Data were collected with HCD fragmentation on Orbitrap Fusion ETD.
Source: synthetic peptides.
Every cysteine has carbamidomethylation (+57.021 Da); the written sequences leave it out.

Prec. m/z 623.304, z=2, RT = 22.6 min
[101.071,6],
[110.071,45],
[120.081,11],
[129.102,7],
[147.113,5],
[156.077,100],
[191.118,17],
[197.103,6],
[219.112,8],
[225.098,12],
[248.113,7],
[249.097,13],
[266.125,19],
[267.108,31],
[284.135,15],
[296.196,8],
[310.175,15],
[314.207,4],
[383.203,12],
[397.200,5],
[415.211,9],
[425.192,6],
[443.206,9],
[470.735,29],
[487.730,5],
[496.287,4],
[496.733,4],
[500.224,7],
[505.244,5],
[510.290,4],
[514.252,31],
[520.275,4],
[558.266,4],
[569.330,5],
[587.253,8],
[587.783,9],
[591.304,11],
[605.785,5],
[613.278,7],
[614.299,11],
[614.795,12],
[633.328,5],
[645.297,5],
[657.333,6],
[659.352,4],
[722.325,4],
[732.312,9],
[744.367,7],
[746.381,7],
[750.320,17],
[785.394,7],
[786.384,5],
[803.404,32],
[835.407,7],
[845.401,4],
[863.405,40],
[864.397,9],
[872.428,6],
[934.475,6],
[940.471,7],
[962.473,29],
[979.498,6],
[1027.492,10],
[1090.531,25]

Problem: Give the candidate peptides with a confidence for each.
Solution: AFSHGSYLVQH 0.99

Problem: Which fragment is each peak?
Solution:
156.077: y1
284.135: y2
383.203: y3
496.287: y4
659.352: y5
746.381: y6
803.404: y7
940.471: y8
470.735: y8(2+)
1027.492: y9
514.252: y9(2+)
587.783: y10(2+)
219.112: b2
443.206: b4
500.224: b5
587.253: b6
750.320: b7
863.405: b8
962.473: b9
1090.531: b10
266.125: y2-H2O
267.108: y2-NH3
785.394: y7-H2O
786.384: y7-NH3
505.244: y9-H2O(2+)
425.192: b4-H2O
732.312: b7-H2O
845.401: b8-H2O
191.118: a2
415.211: a4
722.325: a7
835.407: a8
934.475: a9
614.299: parent-H2O(2+)
614.795: parent-NH3(2+)
197.103: internal-SH-CO
225.098: internal-SH
101.071: imm. Q
110.071: imm. H
120.081: imm. F
864.397: b8 iso1

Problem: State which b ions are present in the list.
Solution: b2, b4, b5, b6, b7, b8, b9 and b10.

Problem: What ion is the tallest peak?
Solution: The identity of the m/z 156.077 peak is y1: the last residue (H), charge 1+.

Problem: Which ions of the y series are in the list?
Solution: y1, y2, y3, y4, y5, y6, y7, y8, y9 and y10.